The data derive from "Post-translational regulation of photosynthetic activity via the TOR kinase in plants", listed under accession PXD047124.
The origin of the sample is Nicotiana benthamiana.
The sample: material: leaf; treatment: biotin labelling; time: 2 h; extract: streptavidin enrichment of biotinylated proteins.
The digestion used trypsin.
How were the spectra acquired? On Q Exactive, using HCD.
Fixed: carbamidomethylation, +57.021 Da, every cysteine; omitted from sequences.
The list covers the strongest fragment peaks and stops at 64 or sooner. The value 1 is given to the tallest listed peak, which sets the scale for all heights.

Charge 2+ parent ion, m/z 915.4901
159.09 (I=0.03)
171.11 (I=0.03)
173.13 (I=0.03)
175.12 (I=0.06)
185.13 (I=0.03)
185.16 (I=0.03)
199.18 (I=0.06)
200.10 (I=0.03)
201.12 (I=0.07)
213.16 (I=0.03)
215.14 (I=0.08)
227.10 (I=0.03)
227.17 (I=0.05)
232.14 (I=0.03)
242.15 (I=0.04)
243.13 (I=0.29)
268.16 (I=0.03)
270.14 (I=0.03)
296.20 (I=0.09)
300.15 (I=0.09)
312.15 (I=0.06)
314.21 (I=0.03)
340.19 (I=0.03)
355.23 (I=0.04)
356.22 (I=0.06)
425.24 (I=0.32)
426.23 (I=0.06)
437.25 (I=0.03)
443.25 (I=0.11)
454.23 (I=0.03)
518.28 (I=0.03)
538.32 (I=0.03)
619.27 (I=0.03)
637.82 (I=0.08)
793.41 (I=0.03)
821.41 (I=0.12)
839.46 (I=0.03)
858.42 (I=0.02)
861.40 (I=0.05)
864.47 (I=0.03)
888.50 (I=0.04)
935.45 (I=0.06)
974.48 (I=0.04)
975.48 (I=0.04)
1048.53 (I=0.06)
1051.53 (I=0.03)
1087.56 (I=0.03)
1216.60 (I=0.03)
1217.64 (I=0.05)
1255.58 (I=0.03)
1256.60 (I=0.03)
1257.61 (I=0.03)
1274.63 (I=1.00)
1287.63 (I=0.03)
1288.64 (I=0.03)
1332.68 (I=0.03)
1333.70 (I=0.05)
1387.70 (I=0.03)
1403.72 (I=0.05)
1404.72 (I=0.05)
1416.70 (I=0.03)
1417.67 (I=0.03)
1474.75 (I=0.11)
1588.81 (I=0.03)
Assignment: IEISIPELNPATDVYR (0.99)
Modifications: none; Formula: C82H132N20O27; Error: +4.7 ppm; Matched intensity: 64%; Bonds covered: 9 of 15; Stretches of unproven order: I1-E2, P6-E7, P10-D13, V14-Y15
Fragment assignments: {"internal-IS-CO": 173.13, "y1": 175.12, "internal-IS": 201.12, "a2": 215.14, "internal-PE": 227.10, "b2": 243.13, "internal-PAT": 270.14, "internal-ISI-H2O": 296.20, "internal-ISI": 314.21, "internal-IPE": 340.19, "b3": 356.22, "b4-H2O": 425.24, "y3": 437.25, "b4": 443.25, "b5-H2O": 538.32, "y11^2": 637.82, "y7": 821.41, "y8": 935.45, "y9": 1048.53, "y11-NH3": 1257.61, "y11": 1274.63, "y12": 1387.70, "y13": 1474.75}